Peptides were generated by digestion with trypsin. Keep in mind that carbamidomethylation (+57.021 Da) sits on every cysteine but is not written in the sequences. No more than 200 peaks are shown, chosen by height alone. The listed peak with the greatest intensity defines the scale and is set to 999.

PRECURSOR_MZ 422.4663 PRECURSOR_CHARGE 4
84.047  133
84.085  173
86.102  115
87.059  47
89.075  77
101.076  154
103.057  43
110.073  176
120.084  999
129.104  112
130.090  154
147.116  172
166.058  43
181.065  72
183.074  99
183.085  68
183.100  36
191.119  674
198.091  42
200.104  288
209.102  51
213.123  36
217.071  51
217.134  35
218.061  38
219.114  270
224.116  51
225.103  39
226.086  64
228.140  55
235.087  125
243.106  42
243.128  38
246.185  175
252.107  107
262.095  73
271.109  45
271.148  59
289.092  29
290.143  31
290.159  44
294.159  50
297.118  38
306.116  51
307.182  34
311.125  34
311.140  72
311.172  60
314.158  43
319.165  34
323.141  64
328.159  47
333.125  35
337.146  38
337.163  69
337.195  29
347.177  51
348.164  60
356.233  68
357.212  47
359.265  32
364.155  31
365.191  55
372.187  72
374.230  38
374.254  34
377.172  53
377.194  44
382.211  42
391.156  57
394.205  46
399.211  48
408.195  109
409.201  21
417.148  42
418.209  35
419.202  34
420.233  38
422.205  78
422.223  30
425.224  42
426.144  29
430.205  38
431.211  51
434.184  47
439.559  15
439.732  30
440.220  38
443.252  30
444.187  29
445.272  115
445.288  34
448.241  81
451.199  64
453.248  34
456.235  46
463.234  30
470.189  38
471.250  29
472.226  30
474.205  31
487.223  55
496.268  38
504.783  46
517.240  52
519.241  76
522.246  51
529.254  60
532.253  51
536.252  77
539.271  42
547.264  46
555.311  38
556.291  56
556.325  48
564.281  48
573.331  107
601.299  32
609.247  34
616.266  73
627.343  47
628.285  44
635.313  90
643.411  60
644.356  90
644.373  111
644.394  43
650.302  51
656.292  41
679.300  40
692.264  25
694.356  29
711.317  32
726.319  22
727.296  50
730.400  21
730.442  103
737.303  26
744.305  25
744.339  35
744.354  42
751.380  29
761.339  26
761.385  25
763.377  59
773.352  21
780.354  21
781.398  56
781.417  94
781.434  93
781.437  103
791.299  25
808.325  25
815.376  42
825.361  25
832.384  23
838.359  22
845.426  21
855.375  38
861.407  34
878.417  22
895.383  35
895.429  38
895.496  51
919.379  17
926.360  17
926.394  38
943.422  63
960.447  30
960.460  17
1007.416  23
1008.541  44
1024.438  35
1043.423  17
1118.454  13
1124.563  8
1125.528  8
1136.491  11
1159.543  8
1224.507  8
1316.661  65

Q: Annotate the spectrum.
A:
  110.073 H immonium
  191.119 a2
  219.114 b2
  337.163 internal HAQ
  365.191 internal LNH
  418.209 b4
  439.732 y8-17^2
  445.272 y4
  448.241 y8^2
  496.268 y9-17^2
  504.783 y9^2
  522.246 b9^2
  532.253 b5
  539.271 y14^3
  573.331 y5
  627.343 y6-17
  635.313 y11^2
  644.373 y6
  679.300 b6
  781.434 y7
  1008.541 y9

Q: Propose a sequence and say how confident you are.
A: AFAQNM[Oxidation]LNHAQVQAK (prob. 0.95)

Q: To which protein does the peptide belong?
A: SabA N-terminal extracellular adhesion domain-containing protein (C2R72_03030, A0A2T6VP62, Helicobacter pylori), residues 275 to 289.